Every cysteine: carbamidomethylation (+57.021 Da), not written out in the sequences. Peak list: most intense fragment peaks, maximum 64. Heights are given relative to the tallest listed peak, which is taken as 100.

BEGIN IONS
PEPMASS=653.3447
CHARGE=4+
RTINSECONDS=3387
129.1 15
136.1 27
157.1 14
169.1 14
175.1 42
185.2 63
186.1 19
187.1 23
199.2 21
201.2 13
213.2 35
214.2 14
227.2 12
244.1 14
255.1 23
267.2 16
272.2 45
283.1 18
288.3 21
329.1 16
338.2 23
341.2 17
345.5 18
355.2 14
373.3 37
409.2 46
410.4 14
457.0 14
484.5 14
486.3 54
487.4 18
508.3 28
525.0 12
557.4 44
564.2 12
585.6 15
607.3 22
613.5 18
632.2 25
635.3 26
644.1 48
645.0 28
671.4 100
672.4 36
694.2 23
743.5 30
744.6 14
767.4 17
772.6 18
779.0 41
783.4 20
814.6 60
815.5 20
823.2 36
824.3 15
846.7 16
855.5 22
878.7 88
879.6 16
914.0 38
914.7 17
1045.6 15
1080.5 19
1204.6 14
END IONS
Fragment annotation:
y1 +R	175.1
y2 +P	272.2
y3 +T	373.3
y3++	187.1
y4 +L	486.3
y5 +A	557.4
y6 +N	671.4
y8 +AL	855.5
b2 +VL	213.2
b3 +Q	341.2
b14++	743.5
b15++ +A	779.0
b16++ +A	814.6
b17++ +Q	878.7
b18++ +A	914.0
y1-H2O	157.1
y3-H2O	355.2
a2	185.2
b5-H2O or b10++	508.3
y4 isotope	487.4
y6 isotope	672.4
Candidates, best first:
  VLQANHPALAM(+15.99)HADAAQALNALTPR 0.99
Formula: C112H184N36O34S
Theoretical neutral mass: 2609.3496 Da
Mass error: +0.0 ppm
Share of listed intensity explained: 50%
Cleavages seen: 13 of 24
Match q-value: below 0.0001
Protein match: acetolactate synthase (MSMEG_4460, A0R0P5)
Position in protein: 305-329
Protein's organism: Mycolicibacterium smegmatis
Measured neutral mass: 2609.350 Da
Order not fixed by the main ion series: V1-L2, A4-D14

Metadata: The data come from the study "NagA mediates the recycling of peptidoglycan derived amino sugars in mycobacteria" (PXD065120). The analysed material came from Mycolicibacterium smegmatis. Sample details: material: whole cells; medium: Middlebrook 7H9; time: mid-exponential phase (OD600 0.8); genotype: nagA deletion mutant. enzyme=trypsin. These spectra were measured on Orbitrap Fusion. Low-resolution MS/MS; allow 0.5 m/z on fragment masses.